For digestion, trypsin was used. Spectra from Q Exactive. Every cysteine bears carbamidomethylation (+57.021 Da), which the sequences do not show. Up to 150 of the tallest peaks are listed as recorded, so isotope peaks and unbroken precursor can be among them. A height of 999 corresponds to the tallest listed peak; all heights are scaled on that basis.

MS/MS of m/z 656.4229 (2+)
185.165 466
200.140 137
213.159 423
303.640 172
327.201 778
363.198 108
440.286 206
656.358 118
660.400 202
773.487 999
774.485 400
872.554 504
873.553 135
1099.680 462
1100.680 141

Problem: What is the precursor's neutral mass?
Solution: That works out to 1310.831 Da: (m/z − 1.00728) × 2.

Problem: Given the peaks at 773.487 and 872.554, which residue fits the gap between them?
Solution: A gap of 99.067 fits valine (V), residue mass 99.068.

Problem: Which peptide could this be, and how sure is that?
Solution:
1. LVNLVLALLSTR 99%

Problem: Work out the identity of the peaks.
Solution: y7 773.49, b3 327.20, y8 872.55, a2 185.17, y10 1099.68, b2 213.16, y7 13C 774.49, b4 440.29, y6 660.40, y10 13C 1100.68, y8 13C 873.55, y3 363.20

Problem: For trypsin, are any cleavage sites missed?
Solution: There are none.

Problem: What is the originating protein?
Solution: HTH type 11 transcriptional regulator (RAM_24865, A0A9R0UA82), residues 9 to 20.

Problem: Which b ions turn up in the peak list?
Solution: b2, b3 and b4.

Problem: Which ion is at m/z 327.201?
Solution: Assignment for m/z 327.201: b3, i.e. the first 3 residues (LVN), charge 1+.